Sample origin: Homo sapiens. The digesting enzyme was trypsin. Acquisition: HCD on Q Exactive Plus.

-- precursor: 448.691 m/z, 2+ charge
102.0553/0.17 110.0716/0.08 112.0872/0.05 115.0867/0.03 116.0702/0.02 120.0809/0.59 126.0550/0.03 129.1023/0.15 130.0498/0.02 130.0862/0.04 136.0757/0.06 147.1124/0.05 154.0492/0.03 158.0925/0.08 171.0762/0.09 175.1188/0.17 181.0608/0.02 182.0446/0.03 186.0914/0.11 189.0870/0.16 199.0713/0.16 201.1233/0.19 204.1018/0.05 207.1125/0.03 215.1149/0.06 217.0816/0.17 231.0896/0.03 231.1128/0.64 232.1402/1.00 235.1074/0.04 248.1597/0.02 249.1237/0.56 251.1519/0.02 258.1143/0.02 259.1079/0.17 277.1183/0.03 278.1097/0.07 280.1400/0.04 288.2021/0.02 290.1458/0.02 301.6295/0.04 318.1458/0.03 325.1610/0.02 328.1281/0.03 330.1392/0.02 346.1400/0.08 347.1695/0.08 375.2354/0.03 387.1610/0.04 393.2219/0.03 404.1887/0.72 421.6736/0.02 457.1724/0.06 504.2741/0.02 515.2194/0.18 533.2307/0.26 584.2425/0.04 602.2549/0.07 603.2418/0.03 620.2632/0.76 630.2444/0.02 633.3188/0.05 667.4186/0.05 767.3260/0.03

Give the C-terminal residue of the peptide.
Residue: arginine (R).

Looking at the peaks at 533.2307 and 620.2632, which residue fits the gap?
gap=87.0325; residue=serine (S); residue mass=87.0320

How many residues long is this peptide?
8 residues long.

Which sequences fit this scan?
EFSEGDGR
Chance of being right: 0.99

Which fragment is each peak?
175.1188 y1
232.1402 y2
347.1695 y3
404.1887 y4
533.2307 y5
620.2632 y6
767.3260 y7
277.1183 b2
158.0925 y1-NH3
215.1149 y2-NH3
330.1392 y3-NH3
387.1610 y4-NH3
515.2194 y5-H2O
258.1143 y5-H2O^2
602.2549 y6-H2O
603.2418 y6-NH3
301.6295 y6-H2O^2
259.1079 b2-H2O
346.1400 b3-H2O
102.0553 a1
249.1237 a2
189.0870 int(SE-CO)
199.0713 int(SE-H2O)
207.1125 int(FS-CO)
217.0816 int(SE)
235.1074 int(FS)
112.0872 R-NH3 immonium
120.0809 F immonium

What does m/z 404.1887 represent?
m/z 404.1887 is due to y4, that is, the last 4 residues (GDGR), charge 1+.

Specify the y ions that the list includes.
y1, y2, y3, y4, y5, y6 and y7.

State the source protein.
pre-mRNA 3' end processing protein WDR33 (WDR33, Q9C0J8), residues 1060 to 1067.